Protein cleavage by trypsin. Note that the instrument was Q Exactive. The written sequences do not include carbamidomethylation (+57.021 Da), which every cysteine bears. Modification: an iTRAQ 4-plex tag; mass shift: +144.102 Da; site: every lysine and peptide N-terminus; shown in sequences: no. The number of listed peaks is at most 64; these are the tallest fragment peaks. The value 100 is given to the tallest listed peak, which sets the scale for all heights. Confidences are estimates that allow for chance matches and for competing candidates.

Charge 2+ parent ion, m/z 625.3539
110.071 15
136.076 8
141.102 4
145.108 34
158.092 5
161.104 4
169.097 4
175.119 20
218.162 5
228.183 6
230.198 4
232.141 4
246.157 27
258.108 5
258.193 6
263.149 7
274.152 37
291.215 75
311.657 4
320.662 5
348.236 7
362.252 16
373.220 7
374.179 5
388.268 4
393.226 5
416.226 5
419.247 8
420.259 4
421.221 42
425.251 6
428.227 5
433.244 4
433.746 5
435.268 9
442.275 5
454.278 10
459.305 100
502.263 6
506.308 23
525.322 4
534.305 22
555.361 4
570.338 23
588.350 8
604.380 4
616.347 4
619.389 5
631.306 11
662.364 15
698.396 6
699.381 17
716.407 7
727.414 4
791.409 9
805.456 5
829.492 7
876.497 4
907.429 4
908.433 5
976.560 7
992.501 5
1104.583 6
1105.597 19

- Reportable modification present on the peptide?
  Negative.

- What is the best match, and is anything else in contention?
  EFIQEPAK [firm]

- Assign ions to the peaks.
  y1 291.215
y2 362.252
y3 459.305
y4 588.350
y5 716.407
y6 829.492
y7 976.560
b1 274.152
b2 421.221
b3 534.305
b4 662.364
b5 791.409
y3-NH3 442.275
y4-H2O 570.338
y5-H2O 698.396
y5-NH3 699.381
a1 246.157
a2 393.226
a3 506.308
p-H2O²⁺ 616.347
int PA-CO 141.102
int PA 169.097
int QE 258.108
tag ion 145.108

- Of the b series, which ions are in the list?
  b1, b2, b3, b4 and b5.

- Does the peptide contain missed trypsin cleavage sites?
  No missed sites.